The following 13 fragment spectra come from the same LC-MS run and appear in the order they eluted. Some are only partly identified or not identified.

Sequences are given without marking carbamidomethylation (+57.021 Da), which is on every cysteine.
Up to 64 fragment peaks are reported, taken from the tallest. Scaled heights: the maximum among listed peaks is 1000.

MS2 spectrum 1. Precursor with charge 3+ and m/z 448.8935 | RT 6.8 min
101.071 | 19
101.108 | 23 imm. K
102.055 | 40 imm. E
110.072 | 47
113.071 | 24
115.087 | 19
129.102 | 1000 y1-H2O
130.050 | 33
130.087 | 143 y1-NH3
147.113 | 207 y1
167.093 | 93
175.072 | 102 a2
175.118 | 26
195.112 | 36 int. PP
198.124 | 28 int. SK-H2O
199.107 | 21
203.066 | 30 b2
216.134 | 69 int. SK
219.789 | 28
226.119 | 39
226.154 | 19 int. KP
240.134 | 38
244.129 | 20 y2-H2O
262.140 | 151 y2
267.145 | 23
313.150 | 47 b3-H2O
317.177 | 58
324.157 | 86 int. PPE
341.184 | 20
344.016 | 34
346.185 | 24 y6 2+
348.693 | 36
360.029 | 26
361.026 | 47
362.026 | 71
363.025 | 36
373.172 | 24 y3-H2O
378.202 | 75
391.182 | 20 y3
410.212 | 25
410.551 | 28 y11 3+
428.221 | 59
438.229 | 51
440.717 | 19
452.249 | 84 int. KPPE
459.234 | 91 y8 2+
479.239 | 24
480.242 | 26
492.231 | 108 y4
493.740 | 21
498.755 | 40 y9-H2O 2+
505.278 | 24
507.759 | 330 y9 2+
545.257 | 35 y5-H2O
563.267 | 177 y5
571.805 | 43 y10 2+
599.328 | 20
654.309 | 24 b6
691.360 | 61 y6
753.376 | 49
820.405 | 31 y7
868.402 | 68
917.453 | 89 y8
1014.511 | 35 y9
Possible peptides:
1. DSKPPEKATEDK (confidence 0.99)
Taxon: Homo sapiens

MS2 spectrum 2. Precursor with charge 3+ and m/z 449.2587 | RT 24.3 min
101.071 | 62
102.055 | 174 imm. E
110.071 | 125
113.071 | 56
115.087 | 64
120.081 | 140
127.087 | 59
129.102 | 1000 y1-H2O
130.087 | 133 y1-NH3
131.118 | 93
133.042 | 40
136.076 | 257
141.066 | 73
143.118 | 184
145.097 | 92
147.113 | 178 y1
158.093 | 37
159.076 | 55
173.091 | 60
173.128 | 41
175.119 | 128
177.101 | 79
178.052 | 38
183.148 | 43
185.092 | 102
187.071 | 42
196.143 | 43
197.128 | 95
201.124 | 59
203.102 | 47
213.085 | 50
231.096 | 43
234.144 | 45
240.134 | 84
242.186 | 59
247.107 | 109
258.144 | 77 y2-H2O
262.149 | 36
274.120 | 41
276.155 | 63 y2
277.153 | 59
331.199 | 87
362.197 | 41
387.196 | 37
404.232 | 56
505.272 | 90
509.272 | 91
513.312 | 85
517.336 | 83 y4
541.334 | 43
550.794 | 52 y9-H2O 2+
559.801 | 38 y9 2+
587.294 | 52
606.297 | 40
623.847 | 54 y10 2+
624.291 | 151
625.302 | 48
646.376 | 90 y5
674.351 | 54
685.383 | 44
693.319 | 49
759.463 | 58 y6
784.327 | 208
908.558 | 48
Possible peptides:
1. VKETELELKEK (confidence 0.90)
Taxon: Homo sapiens

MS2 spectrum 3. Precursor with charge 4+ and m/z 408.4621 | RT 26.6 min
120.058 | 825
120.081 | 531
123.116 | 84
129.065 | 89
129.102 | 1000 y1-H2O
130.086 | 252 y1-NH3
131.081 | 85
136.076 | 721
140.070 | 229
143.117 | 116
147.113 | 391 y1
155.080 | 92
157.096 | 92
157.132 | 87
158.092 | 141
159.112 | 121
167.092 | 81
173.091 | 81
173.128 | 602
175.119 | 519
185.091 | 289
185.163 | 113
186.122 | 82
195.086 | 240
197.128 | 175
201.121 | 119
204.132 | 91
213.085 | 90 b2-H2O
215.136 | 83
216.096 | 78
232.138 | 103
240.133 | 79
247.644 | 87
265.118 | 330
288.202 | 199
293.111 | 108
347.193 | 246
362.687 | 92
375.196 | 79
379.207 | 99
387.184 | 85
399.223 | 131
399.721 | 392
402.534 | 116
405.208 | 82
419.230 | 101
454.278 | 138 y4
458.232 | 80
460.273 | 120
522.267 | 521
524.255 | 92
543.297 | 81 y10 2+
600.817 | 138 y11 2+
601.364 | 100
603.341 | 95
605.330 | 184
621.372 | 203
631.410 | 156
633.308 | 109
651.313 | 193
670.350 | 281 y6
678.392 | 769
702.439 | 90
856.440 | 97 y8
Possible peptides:
1. ETSLDTKSVSEGHLK (confidence 0.90)
Taxon: Homo sapiens

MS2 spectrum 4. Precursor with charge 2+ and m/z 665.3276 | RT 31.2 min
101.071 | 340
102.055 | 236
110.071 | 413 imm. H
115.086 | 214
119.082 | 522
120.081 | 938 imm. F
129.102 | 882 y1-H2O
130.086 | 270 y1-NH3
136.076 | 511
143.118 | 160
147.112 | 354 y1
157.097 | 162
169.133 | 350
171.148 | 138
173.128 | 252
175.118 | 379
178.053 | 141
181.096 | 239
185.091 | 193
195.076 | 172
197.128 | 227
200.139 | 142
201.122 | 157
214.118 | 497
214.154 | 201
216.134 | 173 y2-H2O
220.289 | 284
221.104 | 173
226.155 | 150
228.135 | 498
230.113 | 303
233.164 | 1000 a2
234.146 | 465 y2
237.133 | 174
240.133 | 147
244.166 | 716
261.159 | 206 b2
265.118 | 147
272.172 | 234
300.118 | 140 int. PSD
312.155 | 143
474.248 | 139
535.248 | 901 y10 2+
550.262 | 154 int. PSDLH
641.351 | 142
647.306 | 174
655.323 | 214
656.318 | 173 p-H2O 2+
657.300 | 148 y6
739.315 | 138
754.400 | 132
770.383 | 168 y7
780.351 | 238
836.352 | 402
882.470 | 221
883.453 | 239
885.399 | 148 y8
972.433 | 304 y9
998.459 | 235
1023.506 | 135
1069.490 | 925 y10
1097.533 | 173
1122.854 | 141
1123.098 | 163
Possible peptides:
1. FLPSDLHNGDSK (confidence 0.99)
Taxon: Homo sapiens

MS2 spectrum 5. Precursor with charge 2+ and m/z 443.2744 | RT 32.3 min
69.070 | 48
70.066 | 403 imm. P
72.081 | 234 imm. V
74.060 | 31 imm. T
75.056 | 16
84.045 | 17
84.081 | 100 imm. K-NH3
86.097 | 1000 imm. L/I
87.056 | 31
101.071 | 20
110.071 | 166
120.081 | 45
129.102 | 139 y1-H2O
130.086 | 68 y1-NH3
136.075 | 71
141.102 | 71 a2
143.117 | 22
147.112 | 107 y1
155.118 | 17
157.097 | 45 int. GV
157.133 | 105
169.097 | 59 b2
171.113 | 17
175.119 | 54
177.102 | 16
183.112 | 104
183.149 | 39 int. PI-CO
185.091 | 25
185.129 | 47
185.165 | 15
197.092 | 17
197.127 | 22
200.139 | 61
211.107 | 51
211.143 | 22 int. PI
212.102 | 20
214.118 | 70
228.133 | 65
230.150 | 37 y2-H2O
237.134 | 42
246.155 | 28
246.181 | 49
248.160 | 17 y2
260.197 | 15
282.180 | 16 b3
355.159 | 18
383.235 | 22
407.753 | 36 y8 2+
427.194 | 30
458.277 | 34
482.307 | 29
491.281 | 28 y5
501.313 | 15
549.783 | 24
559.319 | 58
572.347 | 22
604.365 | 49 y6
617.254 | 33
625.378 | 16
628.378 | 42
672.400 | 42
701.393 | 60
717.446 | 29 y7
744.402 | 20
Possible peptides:
1. APIISGVTK (confidence 0.99)
Taxon: Homo sapiens

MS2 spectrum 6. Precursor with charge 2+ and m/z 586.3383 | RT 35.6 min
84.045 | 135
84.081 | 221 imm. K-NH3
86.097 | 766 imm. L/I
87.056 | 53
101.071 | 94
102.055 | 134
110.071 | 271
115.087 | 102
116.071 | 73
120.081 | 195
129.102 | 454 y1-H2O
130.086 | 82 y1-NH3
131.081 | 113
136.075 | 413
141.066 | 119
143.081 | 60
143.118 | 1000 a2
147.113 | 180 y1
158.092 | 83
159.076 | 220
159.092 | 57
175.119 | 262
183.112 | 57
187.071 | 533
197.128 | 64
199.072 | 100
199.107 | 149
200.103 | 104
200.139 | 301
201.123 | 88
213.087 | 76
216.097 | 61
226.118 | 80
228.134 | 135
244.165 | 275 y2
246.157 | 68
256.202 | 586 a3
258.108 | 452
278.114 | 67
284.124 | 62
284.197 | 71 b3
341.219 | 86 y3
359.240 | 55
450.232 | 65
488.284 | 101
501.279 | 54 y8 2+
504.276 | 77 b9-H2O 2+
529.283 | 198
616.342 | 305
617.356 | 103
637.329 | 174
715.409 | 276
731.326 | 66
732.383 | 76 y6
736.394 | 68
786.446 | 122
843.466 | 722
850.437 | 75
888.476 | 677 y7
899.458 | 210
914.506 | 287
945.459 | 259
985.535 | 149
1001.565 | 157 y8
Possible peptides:
1. GLLRIMM[Oxidation]PPK (confidence 0.60)
2. GLLRIM[Oxidation]MPPK (confidence 0.40)
Taxon: Homo sapiens

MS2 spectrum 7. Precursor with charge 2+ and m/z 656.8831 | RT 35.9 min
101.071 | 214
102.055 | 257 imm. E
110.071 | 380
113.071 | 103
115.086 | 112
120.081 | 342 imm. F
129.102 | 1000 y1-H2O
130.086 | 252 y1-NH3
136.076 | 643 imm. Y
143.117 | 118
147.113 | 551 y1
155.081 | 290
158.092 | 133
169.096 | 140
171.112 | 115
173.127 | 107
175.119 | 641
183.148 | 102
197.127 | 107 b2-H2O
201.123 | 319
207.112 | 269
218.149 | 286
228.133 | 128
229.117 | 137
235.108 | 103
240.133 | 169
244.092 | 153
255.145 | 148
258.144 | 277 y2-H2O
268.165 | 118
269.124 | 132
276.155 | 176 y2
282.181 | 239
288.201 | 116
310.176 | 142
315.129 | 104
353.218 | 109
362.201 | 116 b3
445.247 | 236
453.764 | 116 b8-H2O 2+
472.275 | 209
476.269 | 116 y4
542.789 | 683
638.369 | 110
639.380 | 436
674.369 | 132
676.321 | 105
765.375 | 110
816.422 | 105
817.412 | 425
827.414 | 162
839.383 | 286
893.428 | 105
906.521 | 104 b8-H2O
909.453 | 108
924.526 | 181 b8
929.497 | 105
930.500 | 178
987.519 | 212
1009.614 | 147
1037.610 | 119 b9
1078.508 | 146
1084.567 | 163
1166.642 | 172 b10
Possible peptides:
1. TIFLKYASIEK (confidence 0.98)
Taxon: Homo sapiens

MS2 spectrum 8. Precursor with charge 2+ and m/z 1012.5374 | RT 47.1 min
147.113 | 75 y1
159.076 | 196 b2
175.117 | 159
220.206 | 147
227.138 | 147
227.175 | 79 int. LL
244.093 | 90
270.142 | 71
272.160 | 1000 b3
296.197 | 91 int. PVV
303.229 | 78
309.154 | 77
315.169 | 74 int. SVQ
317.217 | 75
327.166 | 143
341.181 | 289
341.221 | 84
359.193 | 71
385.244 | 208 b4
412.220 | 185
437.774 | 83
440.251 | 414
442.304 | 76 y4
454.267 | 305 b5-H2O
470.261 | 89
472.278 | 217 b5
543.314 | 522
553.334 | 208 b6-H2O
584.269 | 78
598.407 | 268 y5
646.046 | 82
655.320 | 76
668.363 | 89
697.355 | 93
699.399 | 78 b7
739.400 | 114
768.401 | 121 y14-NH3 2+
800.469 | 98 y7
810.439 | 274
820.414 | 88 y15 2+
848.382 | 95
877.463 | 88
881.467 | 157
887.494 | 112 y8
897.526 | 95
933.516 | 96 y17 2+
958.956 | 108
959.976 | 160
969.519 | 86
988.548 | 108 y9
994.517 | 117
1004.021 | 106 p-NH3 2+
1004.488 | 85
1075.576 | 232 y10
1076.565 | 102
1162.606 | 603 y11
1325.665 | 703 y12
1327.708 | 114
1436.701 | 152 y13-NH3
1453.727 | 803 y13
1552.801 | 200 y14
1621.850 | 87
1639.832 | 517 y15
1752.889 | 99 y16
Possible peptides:
1. SALLSVQYSSTSSDRPVVK (confidence 0.99)
Taxon: Homo sapiens

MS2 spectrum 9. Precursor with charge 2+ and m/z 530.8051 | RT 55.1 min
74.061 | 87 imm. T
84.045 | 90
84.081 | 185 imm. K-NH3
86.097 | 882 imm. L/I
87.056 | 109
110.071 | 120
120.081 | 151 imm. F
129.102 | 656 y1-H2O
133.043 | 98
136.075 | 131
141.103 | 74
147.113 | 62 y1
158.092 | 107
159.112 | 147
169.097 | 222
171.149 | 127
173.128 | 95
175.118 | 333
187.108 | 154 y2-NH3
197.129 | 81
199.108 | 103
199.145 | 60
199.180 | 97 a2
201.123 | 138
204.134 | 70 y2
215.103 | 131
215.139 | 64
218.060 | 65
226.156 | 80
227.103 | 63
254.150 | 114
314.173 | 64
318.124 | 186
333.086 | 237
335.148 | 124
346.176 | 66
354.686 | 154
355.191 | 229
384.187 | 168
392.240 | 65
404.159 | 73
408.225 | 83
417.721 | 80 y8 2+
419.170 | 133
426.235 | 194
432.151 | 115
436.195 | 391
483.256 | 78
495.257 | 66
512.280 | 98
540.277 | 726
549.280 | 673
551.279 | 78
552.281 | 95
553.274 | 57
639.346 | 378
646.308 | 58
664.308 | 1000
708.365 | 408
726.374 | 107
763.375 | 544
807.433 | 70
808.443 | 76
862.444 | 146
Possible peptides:
1. LLPAVTFDGK (confidence 0.90)
Taxon: Homo sapiens

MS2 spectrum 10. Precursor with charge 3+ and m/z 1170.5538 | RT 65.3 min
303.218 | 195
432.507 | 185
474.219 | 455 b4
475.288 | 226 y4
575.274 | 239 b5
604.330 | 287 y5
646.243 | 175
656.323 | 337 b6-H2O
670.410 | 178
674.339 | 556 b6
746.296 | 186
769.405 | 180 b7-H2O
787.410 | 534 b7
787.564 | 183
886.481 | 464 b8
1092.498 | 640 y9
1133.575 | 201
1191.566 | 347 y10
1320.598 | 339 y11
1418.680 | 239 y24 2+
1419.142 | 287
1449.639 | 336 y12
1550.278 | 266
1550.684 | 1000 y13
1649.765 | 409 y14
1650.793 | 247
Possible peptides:
1. SEKETVIVEEQTEETQVTEEVTEEEEKEAK (confidence 0.90)
Taxon: Homo sapiens

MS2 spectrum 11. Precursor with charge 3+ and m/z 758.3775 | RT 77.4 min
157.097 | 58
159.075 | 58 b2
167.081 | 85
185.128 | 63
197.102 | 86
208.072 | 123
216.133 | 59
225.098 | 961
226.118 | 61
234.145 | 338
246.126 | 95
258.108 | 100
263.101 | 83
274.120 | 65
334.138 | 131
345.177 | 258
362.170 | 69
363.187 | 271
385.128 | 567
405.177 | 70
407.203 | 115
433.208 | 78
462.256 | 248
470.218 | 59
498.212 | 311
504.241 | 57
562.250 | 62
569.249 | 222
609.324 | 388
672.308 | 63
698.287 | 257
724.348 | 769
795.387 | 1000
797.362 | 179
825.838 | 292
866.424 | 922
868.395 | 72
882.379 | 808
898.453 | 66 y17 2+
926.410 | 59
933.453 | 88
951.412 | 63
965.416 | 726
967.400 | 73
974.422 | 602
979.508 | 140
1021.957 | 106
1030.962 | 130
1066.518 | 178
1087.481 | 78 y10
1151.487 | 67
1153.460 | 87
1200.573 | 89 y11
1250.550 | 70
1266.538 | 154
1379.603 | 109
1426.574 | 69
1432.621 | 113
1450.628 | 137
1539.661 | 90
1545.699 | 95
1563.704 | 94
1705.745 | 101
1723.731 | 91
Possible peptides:
1. TGVGYPQLSAVIECADSAHGLK (confidence 0.60)
2. anything else (confidence 0.40)

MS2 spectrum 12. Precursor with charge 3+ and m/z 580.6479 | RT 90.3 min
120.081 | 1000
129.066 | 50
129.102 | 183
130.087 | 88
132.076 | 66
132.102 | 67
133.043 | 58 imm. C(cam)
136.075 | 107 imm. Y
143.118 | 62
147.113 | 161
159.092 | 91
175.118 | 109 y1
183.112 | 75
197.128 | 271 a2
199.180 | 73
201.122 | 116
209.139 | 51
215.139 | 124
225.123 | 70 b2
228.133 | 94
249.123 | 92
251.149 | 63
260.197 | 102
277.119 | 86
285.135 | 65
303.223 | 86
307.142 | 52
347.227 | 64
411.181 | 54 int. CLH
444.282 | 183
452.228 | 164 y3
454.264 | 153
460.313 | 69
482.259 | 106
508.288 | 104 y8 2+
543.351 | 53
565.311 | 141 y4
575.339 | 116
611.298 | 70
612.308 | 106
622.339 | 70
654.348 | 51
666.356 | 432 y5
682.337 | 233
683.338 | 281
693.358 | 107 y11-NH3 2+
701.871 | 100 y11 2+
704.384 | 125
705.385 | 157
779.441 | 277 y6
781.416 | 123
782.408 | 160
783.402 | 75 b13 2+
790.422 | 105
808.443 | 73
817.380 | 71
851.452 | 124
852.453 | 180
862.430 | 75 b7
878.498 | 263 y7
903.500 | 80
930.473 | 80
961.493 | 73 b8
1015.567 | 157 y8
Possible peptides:
1. [Gln->pyro-Glu]-QLLNCLHVITLYNR (confidence 0.99)

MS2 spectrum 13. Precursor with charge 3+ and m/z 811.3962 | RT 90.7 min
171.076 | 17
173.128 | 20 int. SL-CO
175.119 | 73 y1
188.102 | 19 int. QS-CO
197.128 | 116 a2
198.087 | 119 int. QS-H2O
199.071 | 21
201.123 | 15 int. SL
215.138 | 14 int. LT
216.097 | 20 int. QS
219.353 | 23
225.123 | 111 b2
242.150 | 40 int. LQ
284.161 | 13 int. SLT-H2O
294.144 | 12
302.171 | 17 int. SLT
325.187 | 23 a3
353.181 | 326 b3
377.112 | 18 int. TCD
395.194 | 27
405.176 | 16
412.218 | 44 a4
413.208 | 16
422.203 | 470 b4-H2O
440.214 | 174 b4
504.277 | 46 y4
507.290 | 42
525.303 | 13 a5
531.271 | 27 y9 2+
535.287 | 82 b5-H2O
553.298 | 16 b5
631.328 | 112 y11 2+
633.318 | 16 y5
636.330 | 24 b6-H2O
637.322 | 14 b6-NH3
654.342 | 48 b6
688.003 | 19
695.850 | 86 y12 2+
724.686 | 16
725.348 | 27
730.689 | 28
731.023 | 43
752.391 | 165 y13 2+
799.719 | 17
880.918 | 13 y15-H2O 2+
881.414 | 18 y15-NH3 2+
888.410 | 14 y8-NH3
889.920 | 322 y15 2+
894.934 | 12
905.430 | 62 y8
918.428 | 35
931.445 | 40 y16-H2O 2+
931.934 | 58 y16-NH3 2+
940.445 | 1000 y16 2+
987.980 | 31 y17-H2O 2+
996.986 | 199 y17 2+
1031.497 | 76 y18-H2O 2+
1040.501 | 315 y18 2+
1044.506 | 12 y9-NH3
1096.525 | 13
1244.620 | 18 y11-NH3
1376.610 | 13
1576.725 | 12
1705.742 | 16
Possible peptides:
1. [Gln->pyro-Glu]-QLQSLTCDLESLRGTNESLER (confidence 0.99)
Taxon: Homo sapiens

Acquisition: Sample source (organism): Homo sapiens. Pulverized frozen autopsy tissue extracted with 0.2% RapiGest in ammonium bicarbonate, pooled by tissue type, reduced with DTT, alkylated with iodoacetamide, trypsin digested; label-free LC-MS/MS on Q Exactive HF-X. Recorded for this sample: material: medulla oblongata; clinical group: normal. Protease: trypsin. MS2 fragmentation method: HCD.